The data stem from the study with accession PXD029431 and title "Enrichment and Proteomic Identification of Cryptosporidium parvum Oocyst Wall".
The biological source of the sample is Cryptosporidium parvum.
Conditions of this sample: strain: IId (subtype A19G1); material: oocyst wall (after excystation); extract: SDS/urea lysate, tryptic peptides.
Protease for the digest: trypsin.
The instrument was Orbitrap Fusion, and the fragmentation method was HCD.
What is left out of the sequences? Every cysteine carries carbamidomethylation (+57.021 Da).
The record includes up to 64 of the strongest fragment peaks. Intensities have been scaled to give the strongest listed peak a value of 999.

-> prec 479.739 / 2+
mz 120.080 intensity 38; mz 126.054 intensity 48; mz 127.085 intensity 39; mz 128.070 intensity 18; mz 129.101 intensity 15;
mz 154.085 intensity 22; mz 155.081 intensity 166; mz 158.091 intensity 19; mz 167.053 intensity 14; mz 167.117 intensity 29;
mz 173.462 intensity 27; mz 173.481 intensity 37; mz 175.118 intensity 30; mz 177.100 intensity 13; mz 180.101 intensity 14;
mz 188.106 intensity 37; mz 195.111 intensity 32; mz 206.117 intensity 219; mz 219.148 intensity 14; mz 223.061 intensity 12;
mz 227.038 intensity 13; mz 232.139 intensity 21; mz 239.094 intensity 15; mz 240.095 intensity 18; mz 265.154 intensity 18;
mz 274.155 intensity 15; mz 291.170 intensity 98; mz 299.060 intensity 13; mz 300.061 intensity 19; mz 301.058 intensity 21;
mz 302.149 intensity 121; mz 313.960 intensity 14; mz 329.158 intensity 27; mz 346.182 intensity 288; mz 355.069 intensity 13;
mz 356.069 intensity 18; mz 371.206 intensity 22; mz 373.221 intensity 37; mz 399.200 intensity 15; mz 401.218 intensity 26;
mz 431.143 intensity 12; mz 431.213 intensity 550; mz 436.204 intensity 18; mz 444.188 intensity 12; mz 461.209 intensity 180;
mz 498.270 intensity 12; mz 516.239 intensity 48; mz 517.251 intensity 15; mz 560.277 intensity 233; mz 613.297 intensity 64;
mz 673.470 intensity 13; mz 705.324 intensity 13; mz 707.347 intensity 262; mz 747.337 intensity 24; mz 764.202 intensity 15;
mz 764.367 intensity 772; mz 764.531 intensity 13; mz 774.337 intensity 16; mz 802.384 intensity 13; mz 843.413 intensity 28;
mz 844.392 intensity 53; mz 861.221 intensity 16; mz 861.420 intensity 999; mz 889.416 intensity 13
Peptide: PPGFVDNGR
Certainty: 99%
Close rivals: none
Modified residues: none
Monoisotopic mass: 957.4668 Da
Bonds covered: 8 of 8
Observed mass: 957.463 Da
Termini: one end was not made by the enzyme
Peak annotations: 175.118 (y1), 232.139 (y2), 346.182 (y3), 461.209 (y4), 560.277 (y5), 707.347 (y6), 764.367 (y7), 861.420 (y8), 431.213 (y8++), 195.111 (b2), 399.200 (b4), 498.270 (b5), 613.297 (b6), 158.091 (y1-NH3), 329.158 (y3-NH3), 444.188 (y4-NH3), 747.337 (y7-NH3), 843.413 (y8-H2O), 844.392 (y8-NH3), 177.100 (b2-H2O), 167.117 (a2), 371.206 (a4), 127.085 (int. PG-CO), 155.081 (int. PG), 302.149 (int. PGF), 401.218 (int. PGFV), 120.080 (immonium F)